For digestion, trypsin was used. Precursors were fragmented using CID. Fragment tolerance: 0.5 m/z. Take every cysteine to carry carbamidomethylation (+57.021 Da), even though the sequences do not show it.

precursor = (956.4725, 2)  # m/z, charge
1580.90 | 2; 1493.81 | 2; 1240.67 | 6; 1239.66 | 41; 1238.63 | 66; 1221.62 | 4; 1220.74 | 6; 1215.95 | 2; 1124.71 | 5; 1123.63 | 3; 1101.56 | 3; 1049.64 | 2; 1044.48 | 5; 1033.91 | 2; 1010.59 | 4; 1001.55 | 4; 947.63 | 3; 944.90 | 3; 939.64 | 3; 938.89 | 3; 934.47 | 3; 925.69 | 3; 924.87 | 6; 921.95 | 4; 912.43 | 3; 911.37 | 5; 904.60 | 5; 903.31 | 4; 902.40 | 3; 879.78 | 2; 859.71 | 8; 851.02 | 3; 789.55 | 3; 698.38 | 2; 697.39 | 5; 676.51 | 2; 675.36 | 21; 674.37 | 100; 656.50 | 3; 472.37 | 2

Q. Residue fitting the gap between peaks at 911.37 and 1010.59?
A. The difference is 99.22, which corresponds to valine (V), residue mass 99.07.

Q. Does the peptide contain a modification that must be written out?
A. No modifications to list.

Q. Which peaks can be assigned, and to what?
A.
- 674.37: y6
- 789.55: y7
- 902.40: y8
- 1001.55: y9
- 1493.81: y13
- 1580.90: y14
- 859.71: y15++
- 697.39: b6
- 911.37: b8
- 1010.59: b9
- 1123.63: b10
- 1238.63: b11
- 656.50: y6-H2O
- 1220.74: b11-H2O
- 947.63: precursor-H2O++
- 675.36: y6 13C
- 698.38: b6 13C
- 912.43: b8 13C
- 1221.62: b11-H2O 13C
- 1239.66: b11 13C

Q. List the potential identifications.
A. HGHSYDTIVIDPPSFAR [0.99]